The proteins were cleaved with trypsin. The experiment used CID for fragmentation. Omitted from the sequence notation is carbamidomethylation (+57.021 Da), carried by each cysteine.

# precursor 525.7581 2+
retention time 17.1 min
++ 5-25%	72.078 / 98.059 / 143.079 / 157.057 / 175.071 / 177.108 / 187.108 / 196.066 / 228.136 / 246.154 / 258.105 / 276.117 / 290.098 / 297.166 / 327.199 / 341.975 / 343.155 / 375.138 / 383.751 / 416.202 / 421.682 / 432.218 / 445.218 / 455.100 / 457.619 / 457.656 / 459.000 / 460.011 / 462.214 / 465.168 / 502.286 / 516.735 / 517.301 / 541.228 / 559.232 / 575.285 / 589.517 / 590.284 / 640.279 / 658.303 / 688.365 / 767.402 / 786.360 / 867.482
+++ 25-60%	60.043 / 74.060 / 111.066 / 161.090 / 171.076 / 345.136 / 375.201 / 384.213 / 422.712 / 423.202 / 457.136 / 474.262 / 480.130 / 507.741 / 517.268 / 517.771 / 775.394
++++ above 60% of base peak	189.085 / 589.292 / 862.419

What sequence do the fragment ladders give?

At charge 2+, a precursor m/z of 525.7581 gives a neutral mass of 1049.502 Da.

y ions, from the C-terminus, starting at water plus a proton (19.018):
y2 246.154: +227.136 = a mass that would fit A + R, or L/I + N, or Q + V
y3 375.201: +129.047 = E
y4 474.262: +99.061 = V
y5 589.292: +115.030 = D
y6 688.365: +99.073 = V
y7 775.394: +87.029 = S
y8 862.419: +87.025 = S
Spacing between the final y ion and MH+: 188.09 = a mass that would fit S + T

b fragments, read from the N-terminus, starting with one proton (1.007):
b2 189.085: +188.078 = a mass that would fit G + M, or S + T
b3 276.117: +87.032 = S
b(n) 462.214: +186.097 = a mass that would fit W, or S + V

Partial sequence: [188.078]SSVDVE[227.136].

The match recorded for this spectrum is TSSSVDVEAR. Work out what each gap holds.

The gap of 188.078 is TS, calculated 188.080.
The gap of 227.136 is AR, calculated 227.138.
The peptide's calculated mass is 1049.499 Da.

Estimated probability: 0.99
Peak annotations: b_2 = 189.085 | y_5 = 589.292 | y_8 = 862.419 | a_2 = 161.090 | b_2-H2O = 171.076 | b_4-H2O = 345.136 | y_3 = 375.201 | y_8-H2O(2+) = 422.712 | y_7 = 775.394 | y_4 = 474.262 | a_1 = 74.060 | y_8-NH3(2+) = 423.202 | internal SV = 187.108 | imm(V) = 72.078 | internal SS = 175.071 | b_6-H2O = 559.232 | y_2 = 246.154 | b_3 = 276.117 | b_7-H2O = 658.303 | y_6 = 688.365 | b_5 = 462.214 | b_3-H2O = 258.105